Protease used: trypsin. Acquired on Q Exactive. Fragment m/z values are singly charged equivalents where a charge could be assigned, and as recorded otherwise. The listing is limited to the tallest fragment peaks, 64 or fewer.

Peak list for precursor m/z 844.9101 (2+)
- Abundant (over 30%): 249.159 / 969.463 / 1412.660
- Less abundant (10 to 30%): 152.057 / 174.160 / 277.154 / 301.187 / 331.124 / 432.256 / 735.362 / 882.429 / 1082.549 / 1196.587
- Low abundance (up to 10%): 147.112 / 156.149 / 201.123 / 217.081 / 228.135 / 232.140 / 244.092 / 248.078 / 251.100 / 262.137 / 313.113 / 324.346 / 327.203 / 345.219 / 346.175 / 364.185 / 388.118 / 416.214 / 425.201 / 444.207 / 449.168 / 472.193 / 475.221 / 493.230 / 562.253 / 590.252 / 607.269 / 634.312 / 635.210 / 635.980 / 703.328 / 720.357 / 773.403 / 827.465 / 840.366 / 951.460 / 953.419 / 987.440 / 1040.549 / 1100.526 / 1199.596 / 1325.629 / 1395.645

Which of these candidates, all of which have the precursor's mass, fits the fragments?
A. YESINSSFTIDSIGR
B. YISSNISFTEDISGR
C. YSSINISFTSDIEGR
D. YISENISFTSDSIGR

D, i.e. YISENISFTSDSIGR. Totals of matched b and y ions: 7 for A, 6 for B, 3 for C and 16 for D.

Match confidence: 0.99
Peak assignments: 232.140 (y_2) | 345.219 (y_3) | 432.256 (y_4) | 634.312 (y_6) | 735.362 (y_7) | 882.429 (y_8) | 969.463 (y_9) | 1082.549 (y_10) | 1196.587 (y_11) | 1325.629 (y_12) | 1412.660 (y_13) | 277.154 (b_2) | 364.185 (b_3) | 493.230 (b_4) | 607.269 (b_5) | 720.357 (b_6) | 951.460 (y_9-H2O) | 1395.645 (y_13-NH3) | 346.175 (b_3-H2O) | 475.221 (b_4-H2O) | 703.328 (b_6-NH3) | 249.159 (a_2) | 201.123 (IS internal) | 217.081 (SE internal) | 228.135 (NI internal) | 244.092 (EN internal) | 313.113 (SEN-H2O internal) | 331.124 (SEN internal) | 444.207 (ISEN internal)